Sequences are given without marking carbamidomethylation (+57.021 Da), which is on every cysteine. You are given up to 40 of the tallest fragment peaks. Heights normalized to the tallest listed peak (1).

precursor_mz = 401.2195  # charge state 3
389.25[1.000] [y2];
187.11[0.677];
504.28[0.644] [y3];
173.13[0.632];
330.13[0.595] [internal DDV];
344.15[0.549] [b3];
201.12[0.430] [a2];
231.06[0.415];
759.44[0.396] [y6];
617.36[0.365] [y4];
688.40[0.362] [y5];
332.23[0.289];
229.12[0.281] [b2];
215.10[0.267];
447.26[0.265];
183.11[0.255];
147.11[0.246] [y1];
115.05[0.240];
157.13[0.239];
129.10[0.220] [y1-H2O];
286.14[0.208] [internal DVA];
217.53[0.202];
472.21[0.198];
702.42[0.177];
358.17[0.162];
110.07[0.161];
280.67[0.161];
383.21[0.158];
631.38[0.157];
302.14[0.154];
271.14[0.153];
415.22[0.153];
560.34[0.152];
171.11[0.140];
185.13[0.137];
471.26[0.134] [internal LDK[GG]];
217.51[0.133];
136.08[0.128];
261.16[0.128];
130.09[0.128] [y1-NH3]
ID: IDDVAALDK[GG]K
Reliability: 99%
Modifications: a diglycine remnant of ubiquitin on K9 | Chemical formula: C51H88N14O19 | Monoisotopic mass: 1200.6350 Da | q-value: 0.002 | Protein match: Glycogen phosphorylase, liver form (PYGL, P06737) | Protein positions: 716-725 | Neutral mass: 1200.637 Da

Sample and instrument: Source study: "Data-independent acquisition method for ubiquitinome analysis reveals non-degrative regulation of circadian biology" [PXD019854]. The origin of the sample is Homo sapiens. Lysis in SDC buffer, reduction/alkylation, trypsin/LysC digestion; basic reversed-phase fractionation into 96 fractions concatenated into pools; K-ε-GG antibody diGly enrichment; nanoLC (50 cm C18) on Q Exactive HF-X, DDA Top12 HCD for library. Sample details: strain: U2OS; material: cells; treatment: MG132 (proteasome inhibitor); dose: 10 µM; time: 4 h; medium: DMEM with 10% fetal bovine serum; extract: diGly (K-ε-GG) antibody enrichment; fraction: pool P1. Digest: trypsin. MS2 fragmentation method: HCD.